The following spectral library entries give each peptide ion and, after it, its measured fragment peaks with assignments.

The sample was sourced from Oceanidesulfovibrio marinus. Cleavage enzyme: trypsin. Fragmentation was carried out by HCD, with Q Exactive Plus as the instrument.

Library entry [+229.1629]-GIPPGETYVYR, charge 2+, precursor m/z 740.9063
BEGIN PEAKS
101.071[105]
110.072[38]
136.076[189] [immonium Y]
157.133[58]
158.092[48] [y1-NH3]
167.055[51]
175.119[302] [y1]
185.128[66]
200.103[59]
230.170[340] [whole tag]
241.081[41]
248.181[55]
258.108[57]
287.191[419] [b1]
299.061[162]
313.187[77]
321.156[88] [y2-NH3]
345.197[78]
359.028[104]
372.280[569] [a2]
376.275[77]
387.150[42]
393.192[56]
399.272[44]
400.275[999] [b2]
408.222[36]
433.296[38]
492.743[40] [y8²⁺]
506.275[60]
513.777[41]
541.269[220] [y9²⁺]
605.340[40]
608.305[50]
628.359[60]
640.301[71]
669.339[70]
676.385[73]
691.394[47]
701.359[99] [y5]
708.390[89]
708.927[321]
709.354[341]
718.889[37]
731.901[77] [prec-H2O²⁺]
734.384[93]
780.446[47] [b6]
798.380[135]
847.467[74]
881.491[52] [b7]
911.467[89]
976.509[65]
984.477[94] [y8]
1040.507[61]
1044.554[50] [b8]
1063.524[37] [y9-H2O]
1064.505[42] [y9-NH3]
1081.531[747] [y9]
1105.554[80]
1143.625[52] [b9]
1169.551[78]
1251.642[42]
1306.677[38] [b10]
1322.681[81]
1323.679[171]
END PEAKS
Match probability: 99%

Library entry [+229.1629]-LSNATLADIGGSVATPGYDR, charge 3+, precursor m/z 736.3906
BEGIN PEAKS
102.055[86]
110.072[59]
120.081[540]
136.076[999] [immonium Y]
171.112[57] [int(IG)]
175.119[621] [y1]
201.123[101]
226.082[69]
230.170[127] [whole tag]
241.082[70]
244.093[161]
259.092[75]
278.113[123]
283.141[61]
290.146[81] [y2]
300.155[251] [int(LAD)]
325.150[154]
349.705[348]
358.710[138]
376.274[75]
401.202[66] [int(TLAD)]
406.247[671]
415.252[290]
437.214[275]
450.771[275]
499.279[83]
508.286[175]
514.319[154]
544.328[78] [b3]
552.240[86]
557.360[88]
564.826[99]
569.789[127]
585.356[577]
590.257[102] [y5-NH3]
593.340[73]
607.283[603] [y5]
615.366[219] [b4]
649.293[596]
698.403[312] [b5-H2O]
703.361[61]
703.860[106]
704.368[539]
708.331[335] [y6]
716.414[477] [b5]
732.424[664]
761.358[74] [y7-H2O]
779.368[630] [y7]
812.357[255]
829.497[190] [b6]
878.435[138] [y8]
895.488[202]
900.536[170] [b7]
941.400[156]
965.470[106] [y9]
1009.529[83]
1015.562[895] [b8]
1022.490[203] [y10]
1061.499[91] [y11-H2O]
1070.442[108]
1079.511[489] [y11]
1128.650[76] [b9]
1199.486[58]
1311.707[78] [b12-H2O]
END PEAKS
Match probability: 99%

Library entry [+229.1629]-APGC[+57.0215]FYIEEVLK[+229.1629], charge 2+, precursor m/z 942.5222
BEGIN PEAKS
104.722[127]
104.727[64]
104.777[103]
104.782[68]
110.071[64]
120.081[107] [immonium F]
136.075[100] [immonium Y]
169.097[92]
175.119[135]
185.128[64]
197.128[83]
213.087[135]
227.102[69]
230.170[816] [whole tag]
248.180[81]
272.171[67]
273.212[321] [a1]
301.207[999] [b1]
310.211[60]
315.111[73] [int(PGC[+57.0215])]
326.170[105]
343.253[88]
376.275[607] [y1]
414.741[78]
473.327[139]
489.359[225] [y2]
501.742[60]
585.380[62]
586.382[102]
588.427[132] [y3]
625.244[69] [int(PGC[+57.0215]FY)]
685.451[88]
717.470[117] [y4]
742.472[62]
792.420[229] [y11²⁺]
799.488[68]
825.511[204]
828.485[70]
842.528[73]
843.522[515]
846.512[161] [y5]
847.948[171]
885.468[139]
905.464[257]
924.588[286]
925.441[71] [b6]
933.510[71] [prec-H2O²⁺]
959.596[114] [y6]
988.498[60]
1002.478[440]
1002.995[62]
1011.502[435]
1068.044[203]
1103.522[158]
1117.582[101]
1122.661[97] [y7]
1156.549[62]
1174.558[141]
1296.611[97] [b9]
1395.680[90] [b10]
1508.762[58] [b11]
1583.832[369] [y11]
1725.909[86]
1726.906[116]
END PEAKS
Match probability: 99%

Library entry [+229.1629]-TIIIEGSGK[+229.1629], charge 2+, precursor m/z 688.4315
BEGIN PEAKS
110.071[43]
133.043[40]
136.076[77]
173.149[28]
175.119[37]
175.156[26]
176.160[38]
213.087[26]
230.113[180]
230.170[325] [whole tag]
245.181[56]
248.180[147]
303.223[28] [a1]
313.207[24]
331.217[132] [b1]
343.254[27]
361.025[35]
376.275[178] [y1]
390.144[38]
416.307[32] [a2]
427.250[25]
433.296[38] [y2]
444.301[137] [b2]
477.323[52]
498.323[27]
520.330[26] [y3]
526.319[45]
557.386[140] [b3]
564.334[27]
577.351[132] [y4]
590.316[22]
590.407[29]
591.411[43]
620.373[57]
621.360[35]
647.799[34]
654.889[120]
655.391[148]
655.892[999]
661.444[39]
662.448[73]
666.421[30]
670.470[70] [b4]
678.886[25]
679.434[49]
680.377[24]
693.323[43]
706.392[89] [y5]
783.458[61]
784.462[74]
799.514[56] [b5]
819.476[94] [y6]
856.388[66]
910.010[31]
932.559[98] [y7]
969.474[36]
1045.646[40] [y8]
1129.506[26]
1146.692[25]
1152.650[29]
1153.651[31]
1217.740[45]
1218.739[91]
1221.745[35]
END PEAKS
Match probability: 99%